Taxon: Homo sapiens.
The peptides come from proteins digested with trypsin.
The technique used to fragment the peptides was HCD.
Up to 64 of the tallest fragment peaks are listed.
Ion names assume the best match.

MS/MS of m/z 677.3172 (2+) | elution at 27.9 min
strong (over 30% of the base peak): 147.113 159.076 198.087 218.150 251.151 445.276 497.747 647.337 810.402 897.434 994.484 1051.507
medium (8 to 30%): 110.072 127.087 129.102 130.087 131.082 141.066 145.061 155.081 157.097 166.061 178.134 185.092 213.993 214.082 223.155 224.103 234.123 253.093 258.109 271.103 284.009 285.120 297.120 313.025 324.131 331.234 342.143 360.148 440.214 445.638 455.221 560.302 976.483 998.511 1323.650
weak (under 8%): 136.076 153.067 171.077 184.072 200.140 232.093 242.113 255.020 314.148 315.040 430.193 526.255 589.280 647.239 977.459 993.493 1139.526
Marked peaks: 147.113 y(1) +K | 218.150 y(2) +A | 331.234 y(3) +L | 445.276 y(4) +N | 560.302 y(5) +N(+0.98) | 647.337 y(6) +S | 810.402 y(7) +Y | 897.434 y(8) +S | 994.484 y(9) +P | 497.747 y(9)^2 | 1051.507 y(10) +G | 526.255 y(10)^2 | 159.076 b(2) +AS | 360.148 b(5) +GSG | 129.102 y(1)-18 | 130.087 y(1)-17 | 200.140 y(2)-18 | 440.214 y(8)-18^2 | 976.483 y(9)-18 | 977.459 y(9)-17 | 589.280 y(12)-18^2 | 141.066 b(2)-18 | 198.087 b(3)-18 | 285.120 b(4)-18 | 342.143 b(5)-18 | 131.082 a(2) | 127.087 GP-28 internal | 145.061 SG internal | 155.081 GP internal | 157.097 PS-28 internal | 185.092 PS internal | 214.082 SGS-18 internal | 224.103 SGP-18 internal | 232.093 SGS internal | 242.113 SGP internal | 430.193 SN(+0.98)NL internal | 136.076 Imm-Y
Candidate peptides:
1) ASGSGPSYSN(+0.98)NLAK | 0.90
2) ASGSGPSYSNN(+0.98)LAK | 0.10
Modifications: deamidation on N10; Precursor error: -0.7 ppm; Bonds covered: 11 of 13; Source protein: Nuclear receptor ROR-gamma (RORC, P51449); Protein's organism: Homo sapiens; Measured neutral mass: 1352.620 Da